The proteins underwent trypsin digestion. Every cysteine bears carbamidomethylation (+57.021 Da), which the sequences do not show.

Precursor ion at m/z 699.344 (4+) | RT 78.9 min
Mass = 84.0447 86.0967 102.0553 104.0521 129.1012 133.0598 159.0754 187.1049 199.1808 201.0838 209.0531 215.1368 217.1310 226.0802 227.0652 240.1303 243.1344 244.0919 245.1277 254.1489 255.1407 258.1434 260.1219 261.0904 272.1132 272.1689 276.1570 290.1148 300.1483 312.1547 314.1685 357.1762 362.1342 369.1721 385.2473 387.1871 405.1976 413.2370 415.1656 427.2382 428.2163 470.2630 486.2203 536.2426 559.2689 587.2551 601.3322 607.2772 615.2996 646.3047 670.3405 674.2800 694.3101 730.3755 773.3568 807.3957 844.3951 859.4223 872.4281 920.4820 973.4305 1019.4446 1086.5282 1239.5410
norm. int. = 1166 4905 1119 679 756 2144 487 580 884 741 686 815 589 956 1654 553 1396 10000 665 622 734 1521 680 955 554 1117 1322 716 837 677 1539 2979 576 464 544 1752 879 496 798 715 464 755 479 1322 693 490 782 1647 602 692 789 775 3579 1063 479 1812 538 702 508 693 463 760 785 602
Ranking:
* AGIPFVAEAMEVLGGIGYCEESELPR | 90%
Modifications: only the fixed ones; Formula: C123H192N30O40S2; Monoisotopic mass: 2793.3354 Da; Intensity explained: 24%; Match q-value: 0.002
Interpreted peaks:
272.17  y2
385.25  y3
601.33  y5
730.38  y6
859.42  y7
1019.44  y8
1239.54  y10
255.14  y2-NH3
357.18  y6-NH3(2+)
84.04  immonium E-H2O
86.10  immonium L/I
102.06  immonium E
104.05  immonium M